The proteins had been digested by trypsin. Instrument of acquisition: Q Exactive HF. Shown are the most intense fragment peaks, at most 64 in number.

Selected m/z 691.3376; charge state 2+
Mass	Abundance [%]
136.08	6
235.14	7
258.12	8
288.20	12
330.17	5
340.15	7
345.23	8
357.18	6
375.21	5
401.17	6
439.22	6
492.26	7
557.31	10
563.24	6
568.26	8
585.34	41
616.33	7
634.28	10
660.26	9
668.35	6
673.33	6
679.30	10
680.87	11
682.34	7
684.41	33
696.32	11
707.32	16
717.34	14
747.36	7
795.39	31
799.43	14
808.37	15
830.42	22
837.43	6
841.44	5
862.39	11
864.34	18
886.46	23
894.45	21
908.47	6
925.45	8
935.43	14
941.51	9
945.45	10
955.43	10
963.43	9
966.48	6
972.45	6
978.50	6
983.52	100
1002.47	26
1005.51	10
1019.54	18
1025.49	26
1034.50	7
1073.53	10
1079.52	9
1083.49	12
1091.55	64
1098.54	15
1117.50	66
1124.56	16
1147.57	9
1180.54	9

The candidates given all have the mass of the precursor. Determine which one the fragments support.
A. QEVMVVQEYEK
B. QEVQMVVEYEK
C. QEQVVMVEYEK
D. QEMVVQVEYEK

Answer A: QEVMVVQEYEK. A count of matched b and y ions gives 8 for A, 5 for B, 3 for C and 5 for D.

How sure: 99%
Marked peaks: 136.08 imm Y, 340.15 b3-NH3, 357.18 b3, 439.22 y3, 568.26 y4, 668.35 b6-H2O, 679.30 y5-NH3, 682.34 prec-H2O 2+, 696.32 y5, 795.39 y6, 894.45 y7, 925.45 b8-H2O, 1025.49 y8, 1124.56 y9
Probably mixed in: GDRSEDFGVNEDLADSDAR, charge 3, m/z 689.97; its peaks: 563.24 y5, 634.28 y6, 660.26 b6, 747.36 y7, 862.39 y8, 864.34 b8